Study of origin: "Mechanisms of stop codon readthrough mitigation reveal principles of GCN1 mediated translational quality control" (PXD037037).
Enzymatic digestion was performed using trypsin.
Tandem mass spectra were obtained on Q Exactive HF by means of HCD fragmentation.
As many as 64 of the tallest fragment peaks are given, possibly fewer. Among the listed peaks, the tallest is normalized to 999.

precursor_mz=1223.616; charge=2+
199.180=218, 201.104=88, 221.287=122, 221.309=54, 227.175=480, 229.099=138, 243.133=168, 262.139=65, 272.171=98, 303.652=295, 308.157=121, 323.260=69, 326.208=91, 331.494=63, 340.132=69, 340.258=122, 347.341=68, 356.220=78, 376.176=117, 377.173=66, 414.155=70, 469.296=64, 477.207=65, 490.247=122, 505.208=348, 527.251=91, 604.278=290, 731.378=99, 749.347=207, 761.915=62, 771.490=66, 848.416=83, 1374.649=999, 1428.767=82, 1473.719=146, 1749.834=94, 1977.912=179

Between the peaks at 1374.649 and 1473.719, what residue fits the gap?
Gap of 99.070 observed, consistent with residue mass 99.068 for valine (V).

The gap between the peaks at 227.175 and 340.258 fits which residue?
With a residue mass of 113.084, leucine or isoleucine (L/I) matches the gap of 113.083.

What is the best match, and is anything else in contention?
1. LLLEPMFEVPNSDIVC(+57.02)VEVDK [high, 99%]

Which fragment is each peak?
{"a2": 199.180, "internal PM-CO": 201.104, "b2": 227.175, "internal PM": 229.099, "internal LE": 243.133, "y2": 262.139, "b3": 340.258, "b4": 469.296, "y4": 490.247, "internal EPMF": 505.208, "internal PMFEV": 604.278, "y6": 749.347, "y7": 848.416, "y12": 1374.649, "y13": 1473.719, "y15": 1749.834, "y17": 1977.912}

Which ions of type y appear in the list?
y2, y4, y6, y7, y12, y13, y15 and y17.